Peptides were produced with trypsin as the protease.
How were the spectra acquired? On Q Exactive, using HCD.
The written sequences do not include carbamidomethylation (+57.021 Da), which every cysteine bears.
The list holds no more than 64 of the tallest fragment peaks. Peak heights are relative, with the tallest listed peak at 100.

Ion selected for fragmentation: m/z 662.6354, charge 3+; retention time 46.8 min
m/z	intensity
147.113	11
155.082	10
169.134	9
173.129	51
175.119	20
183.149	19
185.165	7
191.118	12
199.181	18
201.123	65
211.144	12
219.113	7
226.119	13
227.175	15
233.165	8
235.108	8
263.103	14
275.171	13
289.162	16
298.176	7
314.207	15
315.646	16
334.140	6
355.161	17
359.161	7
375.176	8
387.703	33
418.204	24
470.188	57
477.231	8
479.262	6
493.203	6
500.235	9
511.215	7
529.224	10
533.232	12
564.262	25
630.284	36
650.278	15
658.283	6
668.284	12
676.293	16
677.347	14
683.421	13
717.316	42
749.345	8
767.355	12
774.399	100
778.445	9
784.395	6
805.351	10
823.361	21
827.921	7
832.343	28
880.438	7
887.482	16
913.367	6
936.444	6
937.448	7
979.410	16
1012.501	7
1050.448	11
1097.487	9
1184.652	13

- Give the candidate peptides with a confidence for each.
  FPGTGTDFIAFDSPDENR, secure

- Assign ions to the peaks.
  - y1, 175.119
- y2, 289.162
- y5²⁺, 315.646
- AFD internal, 334.140
- y6²⁺, 359.161
- y3, 418.204
- TDFI internal, 477.231
- FIAF internal, 479.262
- PGTGTD internal, 529.224
- y4, 533.232
- y5, 630.284
- b7-H2O, 658.283
- b7, 676.293
- y6, 717.316
- b8-H2O, 805.351
- b8, 823.361
- y7, 832.343
- b9, 936.444
- b9 iso1, 937.448
- y8, 979.410
- y9, 1050.448

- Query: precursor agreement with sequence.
  Error in ppm: +2.1 (calculated m/z 662.6340).

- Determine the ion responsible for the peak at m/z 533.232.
  m/z 533.232 is assigned as y4, that is, the last 4 residues (DENR), charge 1+.